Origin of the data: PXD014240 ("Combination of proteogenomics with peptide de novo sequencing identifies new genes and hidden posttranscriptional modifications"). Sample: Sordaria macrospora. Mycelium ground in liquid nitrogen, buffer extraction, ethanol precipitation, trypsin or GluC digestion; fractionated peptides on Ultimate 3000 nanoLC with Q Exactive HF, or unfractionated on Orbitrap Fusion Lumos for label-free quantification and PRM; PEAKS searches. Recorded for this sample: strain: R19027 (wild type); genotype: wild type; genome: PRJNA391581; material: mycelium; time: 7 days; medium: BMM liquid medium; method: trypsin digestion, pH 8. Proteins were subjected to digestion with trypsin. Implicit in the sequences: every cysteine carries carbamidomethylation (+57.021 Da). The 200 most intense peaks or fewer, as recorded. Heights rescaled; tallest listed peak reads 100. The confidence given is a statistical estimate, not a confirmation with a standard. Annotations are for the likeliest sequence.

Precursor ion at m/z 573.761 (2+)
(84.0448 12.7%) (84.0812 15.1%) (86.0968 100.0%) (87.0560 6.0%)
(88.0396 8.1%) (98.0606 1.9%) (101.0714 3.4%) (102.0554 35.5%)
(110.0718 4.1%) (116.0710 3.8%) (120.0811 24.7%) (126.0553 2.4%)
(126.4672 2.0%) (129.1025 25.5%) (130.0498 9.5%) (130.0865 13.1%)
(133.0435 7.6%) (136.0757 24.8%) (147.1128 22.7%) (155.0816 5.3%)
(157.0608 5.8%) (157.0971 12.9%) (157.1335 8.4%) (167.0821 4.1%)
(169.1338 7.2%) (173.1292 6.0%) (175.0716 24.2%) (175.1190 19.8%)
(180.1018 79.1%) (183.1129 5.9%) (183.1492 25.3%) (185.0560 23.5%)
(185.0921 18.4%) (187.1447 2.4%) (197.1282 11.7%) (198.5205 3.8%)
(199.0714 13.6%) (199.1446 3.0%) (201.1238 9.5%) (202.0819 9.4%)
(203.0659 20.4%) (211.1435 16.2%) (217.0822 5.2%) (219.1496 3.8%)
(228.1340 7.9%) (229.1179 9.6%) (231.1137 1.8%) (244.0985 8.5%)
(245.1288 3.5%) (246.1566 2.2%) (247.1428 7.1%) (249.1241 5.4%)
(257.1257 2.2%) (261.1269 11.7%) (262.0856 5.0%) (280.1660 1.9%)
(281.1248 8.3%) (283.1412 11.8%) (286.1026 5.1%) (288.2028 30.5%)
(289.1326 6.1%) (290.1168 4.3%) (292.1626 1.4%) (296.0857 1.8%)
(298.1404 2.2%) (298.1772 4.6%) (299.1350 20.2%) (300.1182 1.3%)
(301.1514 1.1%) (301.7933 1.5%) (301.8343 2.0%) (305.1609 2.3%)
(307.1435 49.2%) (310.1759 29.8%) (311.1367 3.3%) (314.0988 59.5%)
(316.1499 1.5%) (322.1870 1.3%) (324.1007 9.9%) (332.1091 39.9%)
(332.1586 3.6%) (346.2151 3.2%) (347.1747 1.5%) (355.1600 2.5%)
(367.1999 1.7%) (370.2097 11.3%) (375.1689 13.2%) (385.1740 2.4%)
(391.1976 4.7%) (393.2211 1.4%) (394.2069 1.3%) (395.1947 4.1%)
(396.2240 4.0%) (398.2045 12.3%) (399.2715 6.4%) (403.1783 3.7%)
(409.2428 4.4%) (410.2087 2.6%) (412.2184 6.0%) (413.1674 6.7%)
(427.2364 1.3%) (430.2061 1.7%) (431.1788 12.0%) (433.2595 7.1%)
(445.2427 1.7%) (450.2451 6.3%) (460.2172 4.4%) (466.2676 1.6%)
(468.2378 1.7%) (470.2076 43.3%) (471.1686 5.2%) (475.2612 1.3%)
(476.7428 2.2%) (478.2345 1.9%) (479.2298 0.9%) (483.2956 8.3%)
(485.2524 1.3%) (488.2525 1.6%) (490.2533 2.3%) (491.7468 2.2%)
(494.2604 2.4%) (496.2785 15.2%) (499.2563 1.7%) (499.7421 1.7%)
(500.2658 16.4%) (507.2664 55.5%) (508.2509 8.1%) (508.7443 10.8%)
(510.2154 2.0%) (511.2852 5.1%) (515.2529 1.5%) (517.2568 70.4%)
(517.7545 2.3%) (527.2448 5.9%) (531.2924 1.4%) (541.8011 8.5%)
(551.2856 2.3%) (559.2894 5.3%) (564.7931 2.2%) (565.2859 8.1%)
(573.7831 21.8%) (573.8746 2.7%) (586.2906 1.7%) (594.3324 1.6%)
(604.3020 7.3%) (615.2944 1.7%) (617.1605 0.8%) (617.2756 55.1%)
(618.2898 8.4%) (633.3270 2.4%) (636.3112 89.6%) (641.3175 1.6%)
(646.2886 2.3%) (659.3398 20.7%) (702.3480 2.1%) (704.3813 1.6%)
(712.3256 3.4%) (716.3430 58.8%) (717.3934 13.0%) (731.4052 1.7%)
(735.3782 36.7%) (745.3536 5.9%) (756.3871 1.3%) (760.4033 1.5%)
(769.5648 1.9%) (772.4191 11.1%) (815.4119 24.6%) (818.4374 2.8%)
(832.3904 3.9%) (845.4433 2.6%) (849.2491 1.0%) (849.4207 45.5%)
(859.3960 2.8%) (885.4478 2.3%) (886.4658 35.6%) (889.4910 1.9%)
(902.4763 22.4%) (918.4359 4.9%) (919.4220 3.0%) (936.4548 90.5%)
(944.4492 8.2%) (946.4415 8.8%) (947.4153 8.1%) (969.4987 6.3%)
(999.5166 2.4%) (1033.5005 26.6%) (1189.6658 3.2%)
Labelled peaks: y1 +K at 147.1128, y2 +C at 307.1435, y3 +Y at 470.2076, y4 +F at 617.2756, y5 +V at 716.3430, y6 +V at 815.4119, y7 +E at 944.4492, b2 +DS at 203.0659, b3 +E at 332.1091, b4 +V at 431.1788, y1-H2O at 129.1025, y1-NH3 at 130.0865, y2-H2O at 289.1326, y2-NH3 at 290.1168, b2-H2O at 185.0560, b3-H2O at 314.0988, b4-H2O at 413.1674, a1 at 88.0396, a2 at 175.0716, int SEV-H2O at 298.1404, int SEV at 316.1499, int VVF at 346.2151, int VFY at 410.2087, int FYC at 471.1686, E-H2O immonium at 84.0448, K-NH3 immonium at 84.0812, E immonium at 102.0554, F immonium at 120.0811, C(cam) immonium at 133.0435, Y immonium at 136.0757
Assignment: DSEVVFYCK 99%
Modifications: only the fixed ones | Monoisotopic mass: 1145.5063 Da | Backbone bonds with an ion: 7 of 8
Probably mixed in: LM(ox)NLYSVYK/2 at m/z 573.80, with b2 at 261.1269, y2 at 310.1759, b3 at 375.1689, y3 at 409.2428, b4 at 488.2525, y4 at 496.2785, y5 at 659.3398, y6 at 772.4191, y7 at 886.4658, y8 at 1033.5005